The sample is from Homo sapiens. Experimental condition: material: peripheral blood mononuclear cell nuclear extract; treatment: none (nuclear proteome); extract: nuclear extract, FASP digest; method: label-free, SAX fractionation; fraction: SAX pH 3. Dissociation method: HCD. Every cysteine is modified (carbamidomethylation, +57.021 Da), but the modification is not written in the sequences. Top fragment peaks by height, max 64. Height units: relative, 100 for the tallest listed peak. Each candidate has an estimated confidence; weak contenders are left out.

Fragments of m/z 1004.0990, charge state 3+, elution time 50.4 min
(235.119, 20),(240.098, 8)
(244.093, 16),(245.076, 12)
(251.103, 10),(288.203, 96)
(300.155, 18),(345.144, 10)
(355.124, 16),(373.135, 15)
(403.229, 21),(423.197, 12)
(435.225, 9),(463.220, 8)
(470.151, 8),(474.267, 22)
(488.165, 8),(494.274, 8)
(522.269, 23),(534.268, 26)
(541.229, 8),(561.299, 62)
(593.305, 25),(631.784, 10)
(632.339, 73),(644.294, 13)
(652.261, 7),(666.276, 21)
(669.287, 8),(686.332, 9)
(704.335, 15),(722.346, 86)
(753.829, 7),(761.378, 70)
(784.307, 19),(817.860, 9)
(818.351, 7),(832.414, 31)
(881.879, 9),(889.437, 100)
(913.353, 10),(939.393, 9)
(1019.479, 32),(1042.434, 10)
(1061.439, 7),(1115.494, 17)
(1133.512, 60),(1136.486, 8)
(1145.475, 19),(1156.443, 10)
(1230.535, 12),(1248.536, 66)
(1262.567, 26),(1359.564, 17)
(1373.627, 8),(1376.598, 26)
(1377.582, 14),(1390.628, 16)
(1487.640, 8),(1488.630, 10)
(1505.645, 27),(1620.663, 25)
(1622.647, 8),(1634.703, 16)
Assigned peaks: internal PH 235.119 | internal EN 244.093 | internal DE 245.076 | y2 288.203 | internal VAE 300.155 | internal ENE-H2O 355.124 | internal ENE 373.135 | y3 403.229 | b4 423.197 | y4 474.267 | internal DEQD 488.165 | a5 494.274 | b5 522.269 | internal PHVAE 534.268 | internal PAENE 541.229 | y5 561.299 | b6 593.305 | b12^2 631.784 | y6 632.339 | internal PAENEQ 669.287 | b7-H2O 704.335 | b7 722.346 | y7 761.378 | b15^2 817.860 | y8 832.414 | b16^2 881.879 | y9 889.437 | b17^2 939.393 | b10 1019.479 | b19^2 1061.439 | b11 1133.512 | y12-H2O 1230.535 | y12 1248.536 | b12 1262.567 | y13-NH3 1359.564 | y13 1376.598 | b13 1390.628 | b14-H2O 1487.640 | b14-NH3 1488.630 | b14 1505.645 | y15 1620.663 | b15 1634.703
Suggested sequence: STPHVAEPAENEQDEQDEN[+0.9840]GAEASADLR
P(correct): 99%
Theoretical neutral mass: 3009.2708 Da; Explained intensity: 83%; Species: Homo sapiens; Order not shown by the fragments: S1-H4, P8-E10, E18-N19, L27-R28